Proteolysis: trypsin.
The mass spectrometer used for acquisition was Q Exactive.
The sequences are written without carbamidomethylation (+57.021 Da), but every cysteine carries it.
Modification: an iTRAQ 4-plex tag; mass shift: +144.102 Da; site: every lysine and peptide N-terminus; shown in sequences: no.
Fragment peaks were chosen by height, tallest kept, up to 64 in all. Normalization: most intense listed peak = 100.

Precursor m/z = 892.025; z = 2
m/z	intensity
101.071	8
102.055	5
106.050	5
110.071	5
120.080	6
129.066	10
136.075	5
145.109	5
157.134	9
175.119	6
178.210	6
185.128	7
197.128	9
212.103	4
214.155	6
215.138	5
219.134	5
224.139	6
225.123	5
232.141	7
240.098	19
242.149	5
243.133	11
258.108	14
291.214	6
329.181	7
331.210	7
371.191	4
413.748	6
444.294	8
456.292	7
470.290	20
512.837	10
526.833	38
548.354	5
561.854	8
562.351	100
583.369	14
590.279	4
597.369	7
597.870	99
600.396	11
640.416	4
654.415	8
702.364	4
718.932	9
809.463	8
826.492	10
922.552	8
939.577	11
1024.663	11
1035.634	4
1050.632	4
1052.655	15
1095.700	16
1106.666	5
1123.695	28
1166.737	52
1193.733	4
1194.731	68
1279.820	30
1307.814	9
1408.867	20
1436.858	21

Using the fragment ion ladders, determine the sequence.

With a charge of 2+, the precursor at m/z 892.025 amounts to 1782.035 Da as a neutral molecule.

The b series is read from the N-terminus and starts from a proton (1.007):
b1 232.141: +231.134 = S with the terminal +144.10
b2 331.210: +99.069 = V
b3 444.294: +113.084 = L/I
b4 600.396: +156.102 = R
b6 826.492: +226.096 = a gap, perhaps E + P
b7 939.577: +113.085 = L/I
b8 1052.655: +113.078 = L/I
b9 1123.695: +71.040 = A
b10 1194.731: +71.036 = A
b11 1307.814: +113.083 = L/I
b12 1436.858: +129.044 = E
Last b ion to whole peptide (MH+, less water): 328.17 = a gap of unknown composition

From these steps alone: SVLR{226.096}LLAALE{328.17}. L = Leu or Ile.

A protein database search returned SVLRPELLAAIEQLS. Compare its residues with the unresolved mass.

226.096 = PE (calculated 226.095)
328.17 = QLS (calculated 328.175)
Calculated mass 1782.037 Da; observed 1782.035 Da.

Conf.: very strong, 99%
Fragment matches: y1 106.050, y2 219.134, b1 232.141, b2 331.210, b3 444.294, b4 600.396, b6 826.492, b7 939.577, b7^2 470.290, b8 1052.655, b8^2 526.833, b9 1123.695, b9^2 562.351, b10 1194.731, b10^2 597.870, b11 1307.814, b11^2 654.415, b12 1436.858, b12^2 718.932, y3-H2O 329.181, b4-NH3 583.369, b6-NH3 809.463, b7-NH3 922.552, b8-NH3 1035.634, b9-NH3 1106.666, a8 1024.663, a9 1095.700, a10 1166.737, a11 1279.820, a12 1408.867, internal LA-CO 157.134, internal LA 185.128, internal QL-CO 214.155, internal EL-CO 215.138, internal EL-H2O 225.123, internal EQ-H2O 240.098, internal QL 242.149, internal EL 243.133, internal EQ 258.108, internal IEQ 371.191, imm. Q 101.071, imm. E 102.055, tag ion 145.109